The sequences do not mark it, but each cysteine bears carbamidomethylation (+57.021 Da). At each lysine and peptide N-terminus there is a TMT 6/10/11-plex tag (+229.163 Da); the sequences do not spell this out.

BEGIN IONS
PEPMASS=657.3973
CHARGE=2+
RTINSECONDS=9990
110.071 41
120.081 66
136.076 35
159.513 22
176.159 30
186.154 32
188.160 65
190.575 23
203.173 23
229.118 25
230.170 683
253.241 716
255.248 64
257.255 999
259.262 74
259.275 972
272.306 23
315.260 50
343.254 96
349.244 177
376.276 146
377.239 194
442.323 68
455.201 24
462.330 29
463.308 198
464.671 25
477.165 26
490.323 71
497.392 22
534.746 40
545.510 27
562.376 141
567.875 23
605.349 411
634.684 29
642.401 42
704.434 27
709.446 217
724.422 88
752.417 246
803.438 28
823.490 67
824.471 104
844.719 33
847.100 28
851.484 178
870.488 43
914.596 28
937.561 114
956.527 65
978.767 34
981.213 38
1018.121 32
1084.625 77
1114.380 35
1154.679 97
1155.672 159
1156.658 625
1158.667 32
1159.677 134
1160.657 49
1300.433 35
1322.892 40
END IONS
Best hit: FIDFVSK
Assignment confidence: 85%
Other candidates: FLDFVSK (prob. 10%)
The I/L forms fit the peaks equally well.
PTMs: only the fixed ones
Formula: C58[13C]8H102N10[15N]2O15
Precursor mass error: +0.3 ppm
Intensity explained: 37%
Bonds covered: 6 of 6
Precursor neutral mass: 1312.780 Da
Explained peaks, taking the likeliest candidate: 120.081 imm F; 230.170 intact tag; 349.244 a1; 376.276 y1; 377.239 b1; 462.330 a2; 463.308 y2; 490.323 b2; 562.376 y3; 605.349 b3; 709.446 y4; 724.422 a4; 752.417 b4; 823.490 a5; 824.471 y5; 851.484 b5; 937.561 y6

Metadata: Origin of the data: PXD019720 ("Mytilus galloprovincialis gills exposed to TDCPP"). In terms of species, the sample is from Mytilus galloprovincialis. The sample: run type: fraction series; material: gills; mixed conditions: control, solvent control (acetone) and TDCPP 10 µg/L at 7 and 28 days; extract: high pH reversed-phase peptide fraction; fraction: fraction 7. Cleavage enzyme: trypsin. What were the spectra measured on? LTQ Orbitrap Elite.